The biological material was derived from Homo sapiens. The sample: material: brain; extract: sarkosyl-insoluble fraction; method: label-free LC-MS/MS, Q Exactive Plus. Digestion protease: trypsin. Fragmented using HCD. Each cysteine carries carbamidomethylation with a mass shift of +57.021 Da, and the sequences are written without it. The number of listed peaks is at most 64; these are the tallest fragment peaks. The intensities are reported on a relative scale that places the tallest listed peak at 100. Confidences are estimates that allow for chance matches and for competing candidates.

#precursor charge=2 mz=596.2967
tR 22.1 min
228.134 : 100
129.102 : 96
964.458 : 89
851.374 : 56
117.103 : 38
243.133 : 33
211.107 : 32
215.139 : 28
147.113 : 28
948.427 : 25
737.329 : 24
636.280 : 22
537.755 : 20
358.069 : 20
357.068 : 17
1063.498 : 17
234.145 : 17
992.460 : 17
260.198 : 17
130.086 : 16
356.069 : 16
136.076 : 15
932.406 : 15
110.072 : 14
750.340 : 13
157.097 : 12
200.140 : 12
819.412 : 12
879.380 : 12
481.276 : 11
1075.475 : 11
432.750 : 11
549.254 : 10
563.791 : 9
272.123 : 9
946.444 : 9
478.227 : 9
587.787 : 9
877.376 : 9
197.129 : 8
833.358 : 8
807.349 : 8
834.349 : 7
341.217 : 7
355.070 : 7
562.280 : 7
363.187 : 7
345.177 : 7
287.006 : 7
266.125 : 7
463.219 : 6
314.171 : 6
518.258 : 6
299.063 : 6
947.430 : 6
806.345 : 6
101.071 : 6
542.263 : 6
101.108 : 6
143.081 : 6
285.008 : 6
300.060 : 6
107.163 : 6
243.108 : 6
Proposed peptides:
1. VQINTSGEESK (near certain)
Modifications: none
Formula: C48H82N14O21
Calculated mass: 1190.5779 Da
Mass error: +0.8 ppm
Explained intensity: 55%
Protein: Pyridoxal phosphate homeostasis protein (PLPBP, O94903)
Organism: Homo sapiens
Precursor neutral mass: 1190.579 Da
Cleavage: one end was not made by the enzyme
Residues the ladder does not order: V1-Q2, G7-E8
Ions assigned:
228.134 : 100 "b2"
129.102 : 96 "y1-H2O"
964.458 : 89 "y9"
851.374 : 56 "y8"
117.103 : 38 "unassigned"
243.133 : 33 "unassigned"
211.107 : 32 "b2-NH3"
215.139 : 28 "unassigned"
147.113 : 28 "y1"
948.427 : 25 "unassigned"
737.329 : 24 "y7"
636.280 : 22 "y6"
537.755 : 20 "y10-H2O++"
358.069 : 20 "unassigned"
357.068 : 17 "unassigned"
1063.498 : 17 "unassigned"
234.145 : 17 "y2"
992.460 : 17 "unassigned"
260.198 : 17 "unassigned"
130.086 : 16 "y1-NH3"
356.069 : 16 "unassigned"
136.076 : 15 "unassigned"
932.406 : 15 "unassigned"
110.072 : 14 "unassigned"
750.340 : 13 "unassigned"
157.097 : 12 "unassigned"
200.140 : 12 "a2"
819.412 : 12 "unassigned"
879.380 : 12 "unassigned"
481.276 : 11 "unassigned"
1075.475 : 11 "unassigned"
432.750 : 11 "unassigned"
549.254 : 10 "y5"
563.791 : 9 "unassigned"
272.123 : 9 "unassigned"
946.444 : 9 "y9-H2O"
478.227 : 9 "unassigned"
587.787 : 9 "parent-NH3++"
877.376 : 9 "unassigned"
197.129 : 8 "unassigned"
833.358 : 8 "y8-H2O"
807.349 : 8 "unassigned"
834.349 : 7 "y8-NH3"
341.217 : 7 "b3"
355.070 : 7 "unassigned"
562.280 : 7 "unassigned"
363.187 : 7 "y3"
345.177 : 7 "y3-H2O"
287.006 : 7 "unassigned"
266.125 : 7 "y5-H2O++"
463.219 : 6 "unassigned"
314.171 : 6 "unassigned"
518.258 : 6 "unassigned"
299.063 : 6 "unassigned"
947.430 : 6 "y9-NH3"
806.345 : 6 "unassigned"
101.071 : 6 "imm(Q)"
542.263 : 6 "unassigned"
101.108 : 6 "imm(K)"
143.081 : 6 "unassigned"
285.008 : 6 "unassigned"
300.060 : 6 "unassigned"
107.163 : 6 "unassigned"
243.108 : 6 "unassigned"